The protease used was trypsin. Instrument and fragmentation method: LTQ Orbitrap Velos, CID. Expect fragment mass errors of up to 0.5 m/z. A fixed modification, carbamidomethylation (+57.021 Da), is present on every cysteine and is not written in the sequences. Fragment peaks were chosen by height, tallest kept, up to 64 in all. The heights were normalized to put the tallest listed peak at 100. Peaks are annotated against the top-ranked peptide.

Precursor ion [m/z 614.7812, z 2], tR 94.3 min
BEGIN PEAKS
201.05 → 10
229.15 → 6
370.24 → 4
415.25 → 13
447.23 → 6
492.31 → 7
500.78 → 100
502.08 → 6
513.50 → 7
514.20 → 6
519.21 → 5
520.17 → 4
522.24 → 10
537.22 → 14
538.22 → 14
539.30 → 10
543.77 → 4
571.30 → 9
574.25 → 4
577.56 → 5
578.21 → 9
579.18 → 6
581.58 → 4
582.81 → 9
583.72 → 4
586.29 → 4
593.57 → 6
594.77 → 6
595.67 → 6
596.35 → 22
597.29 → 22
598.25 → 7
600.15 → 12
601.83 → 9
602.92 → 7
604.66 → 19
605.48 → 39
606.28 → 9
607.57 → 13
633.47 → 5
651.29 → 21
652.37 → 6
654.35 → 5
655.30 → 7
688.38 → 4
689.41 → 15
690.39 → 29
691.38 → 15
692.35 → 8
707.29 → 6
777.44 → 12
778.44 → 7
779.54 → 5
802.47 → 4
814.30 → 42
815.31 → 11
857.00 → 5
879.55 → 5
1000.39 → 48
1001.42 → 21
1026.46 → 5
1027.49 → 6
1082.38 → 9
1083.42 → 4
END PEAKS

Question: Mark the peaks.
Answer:
* 201.05 = a2
* 229.15 = b2
* 415.25 = b3
* 500.78 = y7++
* 522.24 = y4
* 578.21 = b4
* 605.48 = precursor-H2O++
* 651.29 = y5
* 652.37 = y5 M+1
* 707.29 = b5
* 814.30 = y6
* 815.31 = y6 M+1
* 1000.39 = y7
* 1001.42 = y7 M+1
* 1082.38 = b8
* 1083.42 = b8 M+1

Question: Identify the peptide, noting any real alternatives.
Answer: DIWYEDLM[+15.9949]K (prob. 0.99)

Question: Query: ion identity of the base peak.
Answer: That's y7++ at m/z 500.78, in other words the last 7 residues (WYEDLMK), charge 2+.

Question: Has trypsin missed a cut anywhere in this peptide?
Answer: No missed cleavages.